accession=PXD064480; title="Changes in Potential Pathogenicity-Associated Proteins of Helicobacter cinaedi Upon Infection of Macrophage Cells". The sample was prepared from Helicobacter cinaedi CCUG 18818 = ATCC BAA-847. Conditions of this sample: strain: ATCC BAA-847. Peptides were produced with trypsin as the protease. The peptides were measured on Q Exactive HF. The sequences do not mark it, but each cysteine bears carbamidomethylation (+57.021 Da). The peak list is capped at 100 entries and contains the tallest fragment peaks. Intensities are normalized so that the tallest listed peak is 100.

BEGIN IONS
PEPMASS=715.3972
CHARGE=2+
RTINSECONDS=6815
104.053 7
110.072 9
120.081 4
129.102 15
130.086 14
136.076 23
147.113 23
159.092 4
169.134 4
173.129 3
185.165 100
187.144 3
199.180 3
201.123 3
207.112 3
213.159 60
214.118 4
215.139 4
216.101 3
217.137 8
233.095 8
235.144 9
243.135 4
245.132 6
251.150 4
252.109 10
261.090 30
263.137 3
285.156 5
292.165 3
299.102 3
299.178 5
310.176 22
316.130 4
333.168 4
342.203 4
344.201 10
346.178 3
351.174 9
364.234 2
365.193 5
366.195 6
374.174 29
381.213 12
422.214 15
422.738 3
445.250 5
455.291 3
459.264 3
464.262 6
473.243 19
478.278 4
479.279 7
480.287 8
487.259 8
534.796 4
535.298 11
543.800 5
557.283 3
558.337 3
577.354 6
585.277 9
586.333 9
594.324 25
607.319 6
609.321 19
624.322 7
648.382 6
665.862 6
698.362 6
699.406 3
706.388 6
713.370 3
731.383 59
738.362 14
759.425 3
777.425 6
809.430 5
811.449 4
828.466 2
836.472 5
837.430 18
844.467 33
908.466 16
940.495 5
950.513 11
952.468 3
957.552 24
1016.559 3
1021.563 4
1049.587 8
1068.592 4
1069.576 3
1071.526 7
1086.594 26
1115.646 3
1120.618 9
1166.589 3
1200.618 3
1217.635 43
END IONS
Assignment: VIMELIHNVAYK
Assignment confidence: 0.99
Mods: none; Calculated mass: 1428.7799 Da; Error: -0.0 ppm; Matched intensity: 77%; Protein match: ATP synthase subunit beta (atpD, A0AAI8QH18); Position in protein: 161-172; Taxon: Helicobacter cinaedi; Peptide ends: one end was not made by the enzyme
Fragment annotation: y1 147.113 | y2 310.176 | y3 381.213 | y4 480.287 | y5 594.324 | y6 731.383 | y6++ 366.195 | y7 844.467 | y7++ 422.738 | y8 957.552 | y8++ 479.279 | y9 1086.594 | y9++ 543.800 | y10 1217.635 | y10++ 609.321 | y11++ 665.862 | b2 213.159 | b3 344.201 | b4 473.243 | b5 586.333 | b6 699.406 | b7 836.472 | b8 950.513 | b9 1049.587 | b10 1120.618 | y1-H2O 129.102 | y1-NH3 130.086 | y2-H2O 292.165 | y9-H2O 1068.592 | y9-NH3 1069.576 | y9-H2O++ 534.796 | y10-NH3 1200.618 | a2 185.165 | a4 445.250 | prec-H2O++ 706.388 | int NV 214.118 | int EL-CO 215.139 | int IM-CO 217.137 | int ME-CO 233.095 | int EL 243.135 | int IM 245.132 | int IH 251.150 | int HN 252.109 | int ME 261.090 | int NVA 285.156 | int LIH 364.234 | int IHN 365.193 | int IME 374.174 | int HNVA 422.214 | int IHNV 464.262 | int LIHN 478.278 | int IMEL 487.259 | M immonium 104.053 | H immonium 110.072 | Y immonium 136.076